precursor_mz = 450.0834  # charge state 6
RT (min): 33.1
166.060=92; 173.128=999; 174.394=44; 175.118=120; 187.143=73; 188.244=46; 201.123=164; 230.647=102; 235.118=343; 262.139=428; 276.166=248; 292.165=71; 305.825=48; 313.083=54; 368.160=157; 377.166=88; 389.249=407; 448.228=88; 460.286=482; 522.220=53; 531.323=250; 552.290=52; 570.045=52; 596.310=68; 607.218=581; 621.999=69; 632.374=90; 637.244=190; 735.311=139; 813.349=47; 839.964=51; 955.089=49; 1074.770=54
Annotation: 175.118 (y1) | 276.166 (y2) | 389.249 (y3) | 460.286 (y4) | 230.647 (y4++) | 531.323 (y5) | 632.374 (y6) | 201.123 (b2) | 173.128 (a2) | 235.118 (PH internal) | 448.228 (PHVN internal)
Putative peptide: SLPHVNVGTIGHVDHGKTTLTAALTR
Certainty: 0.90
Modifications: none; Calculated mass: 2694.4565 Da; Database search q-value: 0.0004; Order not shown by the fragments: S1-L2, P3-L20

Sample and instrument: Proteolysis: trypsin. The peptide ions were fragmented by HCD; the mass spectrometer was Orbitrap Fusion Lumos.